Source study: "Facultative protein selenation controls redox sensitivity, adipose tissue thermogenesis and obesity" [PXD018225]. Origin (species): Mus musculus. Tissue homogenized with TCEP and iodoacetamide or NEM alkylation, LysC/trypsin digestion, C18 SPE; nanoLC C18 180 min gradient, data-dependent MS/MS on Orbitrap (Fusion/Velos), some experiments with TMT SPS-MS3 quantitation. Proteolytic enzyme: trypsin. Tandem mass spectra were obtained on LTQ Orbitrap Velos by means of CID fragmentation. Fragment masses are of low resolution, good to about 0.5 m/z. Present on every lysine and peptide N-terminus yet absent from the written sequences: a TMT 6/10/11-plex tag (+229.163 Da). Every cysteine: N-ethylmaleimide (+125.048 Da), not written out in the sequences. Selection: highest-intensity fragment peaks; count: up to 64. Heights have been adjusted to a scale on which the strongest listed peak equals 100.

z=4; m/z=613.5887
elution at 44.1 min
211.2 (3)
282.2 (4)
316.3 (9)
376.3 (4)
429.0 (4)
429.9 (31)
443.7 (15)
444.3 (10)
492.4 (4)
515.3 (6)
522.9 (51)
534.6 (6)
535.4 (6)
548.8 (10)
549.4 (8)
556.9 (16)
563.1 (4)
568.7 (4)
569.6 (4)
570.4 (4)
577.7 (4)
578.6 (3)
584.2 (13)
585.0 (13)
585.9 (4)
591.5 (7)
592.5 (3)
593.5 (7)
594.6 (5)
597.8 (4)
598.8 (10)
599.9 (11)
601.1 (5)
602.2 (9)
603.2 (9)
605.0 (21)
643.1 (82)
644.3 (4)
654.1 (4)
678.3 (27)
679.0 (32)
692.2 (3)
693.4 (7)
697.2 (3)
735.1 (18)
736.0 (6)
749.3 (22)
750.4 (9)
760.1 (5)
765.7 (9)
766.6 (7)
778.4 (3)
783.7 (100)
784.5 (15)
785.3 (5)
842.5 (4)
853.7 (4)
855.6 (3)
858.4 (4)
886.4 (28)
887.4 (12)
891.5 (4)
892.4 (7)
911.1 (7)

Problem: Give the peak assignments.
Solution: 316.3 [y3++ +VKR], 643.1 [y9++], 678.3 [y10++ +A], 735.1 [y11++ +L], 783.7 [y12++ +P], 522.9 [y12+++], 692.2 [b3 +SCF], 749.3 [b4 +G], 886.4 [b5 +H], 443.7 [b5++], 548.8 [b7++ +PL], 584.2 [b8++ +A], 911.1 [b14++], 750.4 [b4 M+1], 887.4 [b5 M+1]

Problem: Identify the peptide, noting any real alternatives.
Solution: SCFGHPLAPQALEDVKR
Estimated confidence: 99%

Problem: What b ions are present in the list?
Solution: b3, b4, b5, b7, b8 and b14.

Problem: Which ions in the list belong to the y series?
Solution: y3, y9, y10, y11 and y12.

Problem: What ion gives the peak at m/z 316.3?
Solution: mz=316.3; ion=y3++; description=the last 3 residues (VKR), charge 2+

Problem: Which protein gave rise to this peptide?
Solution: Mitochondrial Rho GTPase 2 (Rhot2, Q8JZN7), residues 215 to 231; number of other genes with the same peptide: 1.